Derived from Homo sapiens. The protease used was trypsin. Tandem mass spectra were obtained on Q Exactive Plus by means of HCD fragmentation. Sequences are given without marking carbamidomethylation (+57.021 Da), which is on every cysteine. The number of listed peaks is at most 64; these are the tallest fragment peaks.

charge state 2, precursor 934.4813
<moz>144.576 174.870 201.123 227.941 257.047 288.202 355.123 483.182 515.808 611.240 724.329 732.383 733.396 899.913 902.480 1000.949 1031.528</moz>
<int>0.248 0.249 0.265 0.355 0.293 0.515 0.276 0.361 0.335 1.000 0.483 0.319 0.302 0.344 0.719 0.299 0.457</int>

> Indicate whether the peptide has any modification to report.
Yes, as follows: cyclisation to pyroglutamate on the N-terminus.

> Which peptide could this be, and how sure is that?
(pyro)-QDQQQLLEGISELDIR, probability 90%

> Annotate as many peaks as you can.
611.24 = b5, 902.48 = y8, 288.20 = y2, 724.33 = b6, 1031.53 = y9, 483.18 = b4, 732.38 = y6, 355.12 = b3, 201.12 = int IS

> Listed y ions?
y2, y6, y8 and y9.

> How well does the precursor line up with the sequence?
The error is +8.4 ppm, given a calculated m/z of 934.4734.